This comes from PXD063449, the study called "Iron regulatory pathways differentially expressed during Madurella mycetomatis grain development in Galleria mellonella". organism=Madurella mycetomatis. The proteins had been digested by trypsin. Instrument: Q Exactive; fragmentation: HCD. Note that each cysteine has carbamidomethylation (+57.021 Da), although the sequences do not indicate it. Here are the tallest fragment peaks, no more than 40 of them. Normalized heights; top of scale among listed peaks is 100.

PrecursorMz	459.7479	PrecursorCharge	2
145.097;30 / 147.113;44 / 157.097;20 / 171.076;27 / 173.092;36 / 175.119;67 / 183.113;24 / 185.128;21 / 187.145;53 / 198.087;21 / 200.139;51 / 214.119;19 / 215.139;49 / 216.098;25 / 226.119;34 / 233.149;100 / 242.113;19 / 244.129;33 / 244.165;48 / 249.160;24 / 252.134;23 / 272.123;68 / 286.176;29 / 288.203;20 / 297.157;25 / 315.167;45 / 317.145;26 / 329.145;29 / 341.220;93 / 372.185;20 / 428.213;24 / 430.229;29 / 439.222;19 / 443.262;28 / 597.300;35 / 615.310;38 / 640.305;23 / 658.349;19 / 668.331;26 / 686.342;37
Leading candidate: AKDGVGSATL [0.99]
Calculated monoisotopic mass: 917.4818 Da | Precursor error: -0.6 ppm | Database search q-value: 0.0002 | From protein: Malate dehydrogenase (MMYC01_208762, A0A175VPT8) | Organism: Madurella mycetomatis | Measured neutral mass: 917.481 Da | Residues the ladder does not order: A1-K2, V5-S7, T9-L10
Explained peaks: 233.15 (y2); 272.12 (DGV internal); 200.14 (b2); 215.14 (y2-H2O); 315.17 (b3); 615.31 (b7); 686.34 (b8); 597.30 (b7-H2O); 226.12 (VGS-H2O internal); 244.13 (VGS internal); 329.15 (DGVG internal); 430.23 (y5-H2O); 286.18 (y3-H2O); 668.33 (b8-H2O); 317.15 (GSAT internal); 297.16 (b3-H2O); 216.10 (GSA internal); 183.11 (b2-NH3); 198.09 (GSA-H2O internal); 372.19 (b4); 214.12 (GVG internal); 658.35 (a8)